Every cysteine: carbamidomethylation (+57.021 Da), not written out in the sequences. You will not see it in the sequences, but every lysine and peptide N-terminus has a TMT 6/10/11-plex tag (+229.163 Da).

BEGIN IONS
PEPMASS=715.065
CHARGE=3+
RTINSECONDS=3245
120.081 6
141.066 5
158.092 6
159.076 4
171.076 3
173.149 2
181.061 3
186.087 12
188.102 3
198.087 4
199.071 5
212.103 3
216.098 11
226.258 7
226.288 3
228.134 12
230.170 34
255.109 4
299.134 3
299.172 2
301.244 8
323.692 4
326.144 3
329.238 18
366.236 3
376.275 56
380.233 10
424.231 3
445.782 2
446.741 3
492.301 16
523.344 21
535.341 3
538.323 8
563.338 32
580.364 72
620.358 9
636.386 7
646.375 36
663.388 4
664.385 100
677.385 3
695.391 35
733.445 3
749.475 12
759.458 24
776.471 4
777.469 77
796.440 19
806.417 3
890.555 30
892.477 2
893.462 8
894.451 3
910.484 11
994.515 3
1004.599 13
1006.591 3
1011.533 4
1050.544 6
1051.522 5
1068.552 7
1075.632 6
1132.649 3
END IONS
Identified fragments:
  376.28 y1 +K
  523.34 y2 +F
  580.36 y3 +G
  695.39 y4 +D
  796.44 y5 +T
  910.48 y6 +N
  1011.53 y7 +T
  1068.55 y8 +G
  329.24 b1 +V
  492.30 b2 +Y
  563.34 b3 +A
  664.39 b4 +T
  777.47 b5 +I
  890.56 b6 +L
  1004.60 b7 +N
  1075.63 b8 +A
  1132.65 b9 +G
  677.39 y4-H2O
  892.48 y6-H2O
  893.46 y6-NH3
  446.74 y6-H2O++
  1050.54 y8-H2O
  1051.52 y8-NH3
  646.38 b4-H2O
  759.46 b5-H2O
  301.24 a1
  535.34 a3
  636.39 a4
  749.48 a5
  141.07 internal-GT-H2O
  158.09 internal-NA-CO
  159.08 internal-GT
  186.09 internal-NA
  188.10 internal-TN-CO
  198.09 internal-TN-H2O
  216.10 internal-TN
  228.13 internal-LN
  299.17 internal-LNA
  120.08 imm F
  230.17 tag ion
Proposed peptide: VYATILNAGTNTDGFK (very strong, 99%)
PTMs: only the fixed ones | Share of listed intensity explained: 88% | Bonds covered: 15 of 15 | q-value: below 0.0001 | Source protein: Fatty acid synthase (FASN, P49327) | Measured neutral mass: 2142.173 Da

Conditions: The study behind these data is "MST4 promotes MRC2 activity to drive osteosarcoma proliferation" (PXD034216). organism=Homo sapiens. Sample conditions: strain: SaOS-2; material: osteosarcoma cells; tmt mix: MST4 overexpression and empty vector control, three replicates each. Protease used: trypsin. How were the spectra acquired? On Orbitrap Fusion, using HCD.